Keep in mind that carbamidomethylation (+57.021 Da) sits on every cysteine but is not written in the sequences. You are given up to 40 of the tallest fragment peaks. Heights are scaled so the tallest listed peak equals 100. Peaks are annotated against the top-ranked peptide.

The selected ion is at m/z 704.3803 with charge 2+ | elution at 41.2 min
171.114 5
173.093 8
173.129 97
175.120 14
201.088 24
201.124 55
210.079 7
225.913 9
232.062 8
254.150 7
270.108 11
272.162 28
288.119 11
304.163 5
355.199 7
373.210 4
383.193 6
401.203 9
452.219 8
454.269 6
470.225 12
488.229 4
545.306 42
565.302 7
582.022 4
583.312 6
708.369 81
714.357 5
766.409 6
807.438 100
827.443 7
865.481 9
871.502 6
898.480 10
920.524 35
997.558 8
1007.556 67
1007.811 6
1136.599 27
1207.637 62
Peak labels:
175.120: y1
304.163: y2
545.306: y5
708.369: y6
807.438: y7
920.524: y8
1007.556: y9
1136.599: y10
1207.637: y11
201.124: b2
272.162: b3
401.203: b4
254.150: b3-H2O
383.193: b4-H2O
470.225: b5-H2O
583.312: b6-H2O
173.129: a2
373.210: a4
173.093: int AE-CO
201.088: int AE
270.108: int AES-H2O
288.119: int AES
Proposed sequence: SIAESIVYGALER
P(correct): 99%
Calculated mass: 1406.7405 Da
Mass error: +3.9 ppm
Intensity explained: 85%
Cleavages seen: 9 of 12
Neutral mass: 1406.746 Da
Stretches of unproven order: S1-I2, G9-L11

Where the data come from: Cleavage enzyme: trypsin. The measurements used Q Exactive HF as the mass spectrometer and HCD for fragmentation.